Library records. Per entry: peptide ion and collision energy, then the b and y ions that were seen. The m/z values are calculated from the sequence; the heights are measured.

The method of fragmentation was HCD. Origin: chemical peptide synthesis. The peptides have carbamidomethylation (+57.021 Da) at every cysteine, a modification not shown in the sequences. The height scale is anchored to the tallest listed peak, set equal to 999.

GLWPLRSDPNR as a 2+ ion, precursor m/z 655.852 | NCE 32
{171.113, 6} b_2
{175.119, 154} y_1
{357.192, 8} b_3
{386.215, 999} y_3
{477.759, 29} y_8(2+)
{570.799, 18} y_9(2+)
{588.274, 8} y_5
{627.341, 22} y_10(2+)
{723.430, 7} b_6
{925.489, 827} b_8
{954.512, 9} y_8
{1136.585, 32} b_10

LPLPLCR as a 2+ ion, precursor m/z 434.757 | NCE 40
{175.119, 172} y_1
{211.144, 360} b_2
{273.147, 141} y_4(2+)
{324.228, 14} b_3
{329.689, 17} y_5(2+)
{335.150, 67} y_2
{378.215, 11} y_6(2+)
{448.234, 101} y_3
{545.286, 999} y_4
{658.370, 205} y_5
{755.423, 138} y_6

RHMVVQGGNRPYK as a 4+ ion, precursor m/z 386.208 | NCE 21
{147.113, 115} y_1
{147.587, 92} b_2(2+)
{213.108, 255} b_3(2+)
{262.642, 501} b_4(2+)
{294.167, 322} b_2
{312.176, 105} b_5(2+)
{340.186, 117} y_9(3+)
{376.205, 180} b_6(2+)
{396.212, 620} y_7(2+)
{407.229, 88} y_3
{425.208, 362} b_3
{460.241, 649} y_8(2+)
{509.775, 999} y_9(2+)
{524.276, 579} b_4
{559.309, 360} y_10(2+)
{623.345, 125} b_5
{791.416, 328} y_7

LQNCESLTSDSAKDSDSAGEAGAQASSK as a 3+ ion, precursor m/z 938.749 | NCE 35
{147.113, 199} y_1
{234.145, 344} y_2
{242.150, 999} b_2
{321.177, 568} y_3
{356.193, 191} b_3
{392.214, 621} y_4
{516.224, 45} b_4
{520.273, 337} y_5
{591.310, 215} y_6
{648.331, 531} y_7
{719.368, 569} y_8
{754.845, 93} y_16(2+)
{833.879, 46} y_18(2+)
{848.411, 134} y_9
{905.432, 584} y_10
{934.909, 44} y_20(2+)
{976.469, 246} y_11
{985.433, 75} y_21(2+)
{1041.975, 45} y_22(2+)
{1063.501, 294} y_12
{1085.491, 51} y_23(2+)
{1178.528, 113} y_13
{1247.535, 39} b_25(2+)
{1265.560, 231} y_14
{1380.587, 265} y_15
{1508.682, 96} y_16
{1579.719, 44} y_17

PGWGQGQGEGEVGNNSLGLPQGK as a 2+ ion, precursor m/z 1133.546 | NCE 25
{147.113, 25} y_1
{204.134, 54} y_2
{429.246, 999} y_4
{526.241, 80} b_5
{542.330, 62} y_5
{583.262, 35} b_6
{599.351, 172} y_6
{711.321, 107} b_7
{712.435, 59} y_7
{897.385, 97} b_9
{913.510, 45} y_9
{963.469, 44} y_20(2+)
{1056.509, 36} y_21(2+)
{1083.449, 57} b_11
{1084.575, 100} y_11
{1182.517, 108} b_12
{1369.707, 62} y_14
{1555.771, 67} y_16
{1837.846, 91} b_19

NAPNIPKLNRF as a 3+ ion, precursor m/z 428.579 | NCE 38
{166.086, 204} y_1
{186.087, 87} b_2
{275.161, 13} y_4(2+)
{283.140, 32} b_3
{322.187, 45} y_2
{339.208, 36} y_5(2+)
{387.735, 310} y_6(2+)
{436.230, 121} y_3
{444.277, 15} y_7(2+)
{501.298, 18} y_8(2+)
{549.314, 256} y_4
{549.825, 35} y_9(2+)
{677.409, 144} y_5
{774.462, 999} y_6
{887.546, 59} y_7
{1001.589, 66} y_8

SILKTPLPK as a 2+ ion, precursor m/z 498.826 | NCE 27
{147.113, 63} y_1
{201.123, 524} b_2
{244.166, 728} y_2
{314.207, 126} b_3
{320.705, 15} b_6(2+)
{342.226, 41} y_6(2+)
{357.250, 28} y_3
{398.768, 651} y_7(2+)
{442.302, 35} b_4
{454.302, 151} y_4
{455.310, 114} y_8(2+)
{543.350, 127} b_5
{555.350, 338} y_5
{640.403, 37} b_6
{683.445, 454} y_6
{753.487, 449} b_7
{796.529, 999} y_7